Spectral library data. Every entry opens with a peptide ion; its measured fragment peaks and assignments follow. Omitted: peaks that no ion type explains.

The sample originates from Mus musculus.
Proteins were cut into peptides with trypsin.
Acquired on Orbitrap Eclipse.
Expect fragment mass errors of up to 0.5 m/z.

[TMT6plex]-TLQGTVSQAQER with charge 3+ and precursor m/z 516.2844
287.24 | 22 y2-NH3
331.24 | 26 b1
416.27 | 100 a2
444.35 | 38 b2
503.32 | 46 y4
572.52 | 35 b3
629.51 | 37 b4
631.38 | 24 y5
701.42 | 17 y6-NH3
718.45 | 90 y6
730.52 | 43 b5
731.39 | 24 b5 13C
817.54 | 19 y7
818.36 | 7 y7 13C
829.49 | 15 b6
975.52 | 6 y9
Conf.: very strong

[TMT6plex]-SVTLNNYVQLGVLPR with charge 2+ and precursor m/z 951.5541
255.11 | 52 y2-NH3
272.15 | 46 y2
289.22 | 39 a1
317.26 | 100 b1
368.21 | 15 y3-NH3
385.28 | 17 y3
388.29 | 52 a2
398.25 | 19 b2-H2O
416.34 | 59 b2
484.32 | 9 y4
489.29 | 18 a3
499.38 | 19 b3-H2O
517.28 | 71 b3
541.38 | 16 y5
602.40 | 17 a4
612.37 | 11 b4-H2O
630.52 | 38 b4
654.40 | 14 y6
716.45 | 11 a5
744.39 | 41 b5
745.52 | 7 b5 13C
782.42 | 15 y7
830.55 | 13 a6
841.40 | 8 b6-NH3
858.47 | 61 b6
859.36 | 14 b6 13C
881.49 | 15 y8
993.52 | 15 a7
1004.57 | 7 b7-NH3
1021.62 | 48 b7
1044.64 | 16 y9
1120.65 | 32 b8
1141.64 | 8 y10-NH3
1158.69 | 17 y10
1248.71 | 14 b9
1255.68 | 8 y11-NH3
1272.70 | 37 y11
1273.76 | 9 y11 13C
1385.76 | 21 y12
1386.78 | 7 y12 13C
Conf.: very strong

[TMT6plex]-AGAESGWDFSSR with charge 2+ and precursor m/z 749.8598
244.12 | 5 y2-H2O
245.18 | 14 y2-NH3
262.20 | 7 y2
273.22 | 18 a1
301.23 | 21 b1
331.16 | 4 y3-H2O
332.21 | 14 y3-NH3
349.20 | 8 y3
358.25 | 13 b2
401.32 | 13 a3
429.33 | 20 b3
478.25 | 8 y4-H2O
496.35 | 100 y4
497.36 | 8 y4 13C
530.31 | 11 a4
558.33 | 28 b4
593.39 | 3 y5-H2O
594.35 | 5 y5-NH3
611.39 | 6 y5
617.36 | 6 a5
645.47 | 18 b5
684.37 | 4 b6-H2O
702.38 | 31 b6
740.91 | 19 p-H2O++
797.32 | 4 y6
854.37 | 8 y7
888.49 | 11 b7
923.33 | 3 y8-H2O
941.36 | 28 y8
942.24 | 4 y8 13C
985.46 | 3 b8-H2O
1003.49 | 86 b8
1004.59 | 4 b8 13C
1070.50 | 8 y9
1141.48 | 5 y10
1150.59 | 8 b9
1198.53 | 27 y11
1199.44 | 3 y11 13C
1237.55 | 7 b10
1324.53 | 10 b11
Conf.: very strong

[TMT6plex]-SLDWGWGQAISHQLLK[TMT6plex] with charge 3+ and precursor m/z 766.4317
317.26 | 18 b1
376.32 | 74 y1
377.29 | 14 y1 13C
430.31 | 16 b2
434.34 | 27 y5++
477.90 | 22 y6++
489.37 | 74 y2
490.35 | 23 y2 13C
545.30 | 70 b3
546.26 | 23 b3 13C
602.43 | 100 y3
603.54 | 26 y3 13C
615.69 | 15 b9++
662.63 | 12 y10++
713.43 | 27 y4-NH3 or b4-H2O
730.49 | 70 y4
784.19 | 11 y12++
788.38 | 84 b5
848.67 | 28 b13++
867.57 | 21 y5
868.52 | 14 y5 13C
877.16 | 13 y13++
905.20 | 14 b14++
946.52 | 12 a6
954.60 | 43 y6
955.56 | 23 y6 13C
974.51 | 31 b6
975.51 | 19 b6 13C
1031.51 | 24 b7
1159.49 | 29 b8
1160.57 | 22 b8 13C
1230.57 | 41 b9
1231.63 | 37 b9 13C
1343.57 | 14 b10
1344.71 | 13 b10 13C
Conf.: very strong

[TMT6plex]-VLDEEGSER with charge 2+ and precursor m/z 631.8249
304.23 | 13 y2
329.30 | 80 b1
391.23 | 29 y3
442.43 | 40 b2
448.32 | 51 y4
557.33 | 79 b3
577.30 | 13 y5
622.97 | 19 p-H2O++
686.42 | 64 b4
706.34 | 100 y6
821.49 | 16 y7
872.55 | 43 b6
934.42 | 42 y8
935.32 | 14 y8 13C
959.47 | 11 b7
1088.48 | 44 b8
Conf.: very strong

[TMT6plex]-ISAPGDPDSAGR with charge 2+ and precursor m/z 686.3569
215.17 | 4 y2-NH3
286.15 | 2 y3-NH3
303.09 | 3 y3
315.26 | 17 a1
343.24 | 23 b1
372.11 | 3 y4-H2O
390.21 | 44 y4
402.28 | 2 a2
430.27 | 22 b2
473.38 | 9 a3
483.33 | 4 b3-H2O
488.14 | 2 y5-NH3
501.34 | 21 b3
584.29 | 3 y6-H2O
585.27 | 6 y6-NH3
602.33 | 100 y6
603.48 | 8 y6 13C
655.31 | 6 b5
677.43 | 2 p-H2O++
770.46 | 63 b6
854.34 | 2 y9-NH3
871.38 | 11 y9
872.47 | 2 y9 13C
942.40 | 4 y10
943.41 | 2 y10 13C
982.48 | 7 b8
1011.46 | 2 y11-H2O
1029.42 | 14 y11
1030.55 | 2 y11 13C
1069.49 | 2 b9
Conf.: very strong